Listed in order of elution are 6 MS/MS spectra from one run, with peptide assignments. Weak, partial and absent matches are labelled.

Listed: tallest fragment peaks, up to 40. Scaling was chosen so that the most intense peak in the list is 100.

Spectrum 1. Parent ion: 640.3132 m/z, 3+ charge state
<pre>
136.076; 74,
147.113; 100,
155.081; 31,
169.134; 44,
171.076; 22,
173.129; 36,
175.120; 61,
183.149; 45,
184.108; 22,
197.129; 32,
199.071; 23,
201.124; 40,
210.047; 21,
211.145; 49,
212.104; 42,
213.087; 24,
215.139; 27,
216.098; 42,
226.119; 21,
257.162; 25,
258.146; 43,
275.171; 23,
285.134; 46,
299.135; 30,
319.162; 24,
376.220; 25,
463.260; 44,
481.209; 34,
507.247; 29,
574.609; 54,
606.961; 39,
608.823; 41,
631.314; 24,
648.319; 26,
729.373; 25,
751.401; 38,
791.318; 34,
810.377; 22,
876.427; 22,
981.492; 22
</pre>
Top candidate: VPHEN[Deamidated]SIQHDIESIGDK, low, 45% / VPHENSIQ[Deamidated]HDIESIGDK, very low, 15% / VPHENSIQHDIESIGDK with an M+1 precursor, very low, 5% / something unlisted, very low, 35%
Observed mass: 1917.918 Da
Interpreted peaks for the leading candidate:
- 147.113: y1
- 319.162: y3
- 648.319: y6
- 876.427: y8
- 507.247: y9^2
- 197.129: b2
- 169.134: a2

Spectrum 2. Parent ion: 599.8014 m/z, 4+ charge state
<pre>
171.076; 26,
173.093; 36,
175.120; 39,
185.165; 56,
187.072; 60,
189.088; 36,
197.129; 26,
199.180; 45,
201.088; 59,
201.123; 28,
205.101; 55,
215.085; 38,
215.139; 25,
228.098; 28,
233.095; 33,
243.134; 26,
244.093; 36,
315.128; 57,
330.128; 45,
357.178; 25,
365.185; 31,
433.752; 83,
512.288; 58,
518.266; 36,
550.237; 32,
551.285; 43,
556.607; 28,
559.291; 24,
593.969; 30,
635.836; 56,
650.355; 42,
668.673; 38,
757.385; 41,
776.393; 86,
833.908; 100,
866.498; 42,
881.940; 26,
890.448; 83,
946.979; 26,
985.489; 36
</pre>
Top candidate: STGEQIIDSGHFAADHIGDRLR with an M+1 precursor, fairly high, 90%
Monoisotopic mass: 2394.1676 Da
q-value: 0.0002
Taxon: Caenorhabditis elegans
Observed mass: 2395.176 Da (M+1 peak)
Interpreted peaks:
- 175.120: y1
- 866.498: y7
- 433.752: y7^2
- 635.836: y11^2
- 776.393: y14^2
- 833.908: y15^2
- 890.448: y16^2
- 593.969: y16^3
- 189.088: b2
- 518.266: y9-NH3^2
- 881.940: y16-NH3^2
- 171.076: b2-H2O
- 228.098: b3-H2O
- 187.072: int GE
- 315.128: int GEQ

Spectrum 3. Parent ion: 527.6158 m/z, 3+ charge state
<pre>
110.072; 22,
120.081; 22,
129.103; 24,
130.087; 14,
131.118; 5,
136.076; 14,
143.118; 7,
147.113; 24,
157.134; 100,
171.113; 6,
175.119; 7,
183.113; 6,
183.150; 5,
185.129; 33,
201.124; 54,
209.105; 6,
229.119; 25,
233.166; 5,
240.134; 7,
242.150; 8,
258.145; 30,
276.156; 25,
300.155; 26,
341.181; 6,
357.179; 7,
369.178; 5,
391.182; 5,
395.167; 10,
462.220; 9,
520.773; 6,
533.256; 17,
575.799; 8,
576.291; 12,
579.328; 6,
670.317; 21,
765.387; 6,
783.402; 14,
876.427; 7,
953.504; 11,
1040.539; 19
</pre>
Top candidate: ALDLQSGILHAADEK, high, 99%
Monoisotopic mass: 1579.8206 Da
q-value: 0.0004
Taxon: Caenorhabditis elegans
Observed mass: 1579.826 Da
Interpreted peaks:
- 147.113: y1
- 276.156: y2
- 391.182: y3
- 462.220: y4
- 533.256: y5
- 670.317: y6
- 783.402: y7
- 953.504: y9
- 1040.539: y10
- 520.773: y10^2
- 185.129: b2
- 300.155: b3
- 129.103: y1-H2O
- 130.087: y1-NH3
- 258.145: y2-H2O
- 765.387: y7-H2O
- 575.799: y11-H2O^2
- 576.291: y11-NH3^2
- 157.134: a2
- 143.118: int GI-CO
- 171.113: int GI
- 201.124: int LD-CO
- 209.105: int HA
- 229.119: int LD
- 242.150: int LQ
- 357.179: int DLQ
- 395.167: int HAAD
- 110.072: imm H

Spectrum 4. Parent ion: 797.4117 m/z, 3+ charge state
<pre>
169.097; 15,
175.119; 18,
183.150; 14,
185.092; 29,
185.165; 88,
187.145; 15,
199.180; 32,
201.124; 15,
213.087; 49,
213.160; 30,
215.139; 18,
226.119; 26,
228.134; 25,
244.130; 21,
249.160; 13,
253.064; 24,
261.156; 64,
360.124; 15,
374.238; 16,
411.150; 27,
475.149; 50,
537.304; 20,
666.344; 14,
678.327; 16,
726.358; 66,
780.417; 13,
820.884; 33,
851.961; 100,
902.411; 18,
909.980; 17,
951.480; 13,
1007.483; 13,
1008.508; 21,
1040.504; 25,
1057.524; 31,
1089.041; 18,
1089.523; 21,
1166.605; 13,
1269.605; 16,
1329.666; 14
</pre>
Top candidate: IVPDM[Oxidation]DPEQVNRLTVEYLNK with an M+1 precursor, fairly high, 90%
Monoisotopic mass: 2388.1995 Da
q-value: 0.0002
Taxon: Caenorhabditis elegans
Observed mass: 2389.213 Da (M+1 peak)
Interpreted peaks:
- 261.156: y2
- 374.238: y3
- 537.304: y4
- 666.344: y5
- 851.961: y14^2
- 1040.504: y17^2
- 1089.041: y18^2
- 726.358: y18^3
- 213.160: b2
- 244.130: y2-NH3
- 1008.508: y17-CH4SO^2
- 185.165: a2
- 360.124: int PDM[Oxidation]
- 475.149: int PDM[Oxidation]D

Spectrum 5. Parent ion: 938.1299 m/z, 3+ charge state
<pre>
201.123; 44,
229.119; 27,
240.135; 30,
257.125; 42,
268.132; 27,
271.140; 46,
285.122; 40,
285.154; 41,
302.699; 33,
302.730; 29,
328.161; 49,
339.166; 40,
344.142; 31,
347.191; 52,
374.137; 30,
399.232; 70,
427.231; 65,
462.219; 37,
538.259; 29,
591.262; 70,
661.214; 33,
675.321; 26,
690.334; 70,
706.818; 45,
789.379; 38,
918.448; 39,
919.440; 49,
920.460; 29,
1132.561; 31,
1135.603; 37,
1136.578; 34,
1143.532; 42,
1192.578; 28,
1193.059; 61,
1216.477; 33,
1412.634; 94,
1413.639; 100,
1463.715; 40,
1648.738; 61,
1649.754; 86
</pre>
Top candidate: AAQGVVVEATHVGESEN[Deamidated]TIEVVEDAEK with an M+1 precursor, low, 55% / AAQGVVVEATHVGESENTIEVVEDAEK with an M+2 precursor, very low, 35%
Deamidation and a 13C precursor both add about 1 Da.
Taxon: Caenorhabditis elegans
Observed mass: 2811.368 Da (M+1 peak)
Interpreted peaks for the leading candidate:
- 347.191: y3
- 462.219: y4
- 591.262: y5
- 690.334: y6
- 918.448: y8
- 1132.561: y10
- 1649.754: y15
- 1143.532: y21^2
- 1193.059: y22^2
- 271.140: b3
- 328.161: b4
- 427.231: b5
- 399.232: a5
- 257.125: int AQG
- 285.154: int QGV
- 344.142: int VED

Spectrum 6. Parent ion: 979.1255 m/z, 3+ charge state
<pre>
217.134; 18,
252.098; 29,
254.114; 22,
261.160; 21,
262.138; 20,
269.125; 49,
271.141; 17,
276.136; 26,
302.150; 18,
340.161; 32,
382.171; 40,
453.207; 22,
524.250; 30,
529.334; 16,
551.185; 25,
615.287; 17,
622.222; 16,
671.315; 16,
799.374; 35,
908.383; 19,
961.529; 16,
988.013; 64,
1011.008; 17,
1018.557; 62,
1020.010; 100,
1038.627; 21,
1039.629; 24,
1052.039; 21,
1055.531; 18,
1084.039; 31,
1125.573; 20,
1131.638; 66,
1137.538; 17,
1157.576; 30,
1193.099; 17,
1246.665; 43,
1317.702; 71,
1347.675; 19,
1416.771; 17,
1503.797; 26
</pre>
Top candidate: SPS[Phospho]QAAFGAPFGSM[Oxidation]SVADLGSLTRLEDK, low, 45% / S[Phospho]PSQAAFGAPFGSM[Oxidation]SVADLGSLTRLEDK, low, 40% / S[Phospho]PSQAAFGAP[Oxidation]FGSMSVADLGSLTRLEDK, very low, 10%
The doubt is over which residue is modified.
Taxon: Caenorhabditis elegans
Observed mass: 2934.355 Da
Interpreted peaks for the leading candidate:
- 262.138: y2
- 961.529: y8
- 1018.557: y9
- 1131.638: y10
- 1246.665: y11
- 1317.702: y12
- 1416.771: y13
- 1503.797: y14
- 1020.010: y19^2
- 1055.531: y20^2
- 1084.039: y21^2
- 1157.576: y22^2
- 1193.099: y23^2
- 551.185: b5
- 622.222: b6
- 988.013: y19-CH4SO^2
- 1011.008: y19-H2O^2
- 1052.039: y21-CH4SO^2
- 1125.573: y22-CH4SO^2
- 254.114: b3-H3PO4
- 382.171: b4-H3PO4
- 453.207: b5-H3PO4
- 524.250: b6-H3PO4
- 671.315: b7-H3PO4
- 799.374: b9-H3PO4
- 271.141: int QAA
- 276.136: int AFG
- 302.150: int PFG

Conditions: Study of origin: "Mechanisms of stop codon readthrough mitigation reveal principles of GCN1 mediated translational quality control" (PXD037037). Species in the dataset: Caenorhabditis elegans and Homo sapiens. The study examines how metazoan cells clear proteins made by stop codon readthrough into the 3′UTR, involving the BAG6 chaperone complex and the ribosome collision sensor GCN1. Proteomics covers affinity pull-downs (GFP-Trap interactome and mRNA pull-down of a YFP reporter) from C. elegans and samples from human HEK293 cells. Cleaved with trypsin. Recorded with HCD fragmentation (instrument: Q Exactive HF).